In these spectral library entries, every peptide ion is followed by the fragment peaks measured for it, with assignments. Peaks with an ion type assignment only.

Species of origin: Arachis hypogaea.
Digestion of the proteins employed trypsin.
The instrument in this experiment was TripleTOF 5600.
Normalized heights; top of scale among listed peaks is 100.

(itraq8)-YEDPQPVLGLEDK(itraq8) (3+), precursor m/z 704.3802
136.075 <30.0> (Imm-Y)
305.211 <41.2> (whole tag)
342.132 <12.7> (internal-EDP)
451.322 <92.1> (y_1+)
468.278 <34.8> (b_1+)
566.341 <34.2> (y_2+)
691.399 <12.7> (y_10-H2O++)
695.383 <14.5> (y_3+)
712.351 <100.0> (b_3+)
808.475 <17.6> (y_4+)
865.498 <26.3> (y_5+)
937.466 <94.5> (b_5+)
978.562 <12.6> (y_6+)
1133.560 <21.2> (b_7+)
Confidence: very strong, 99%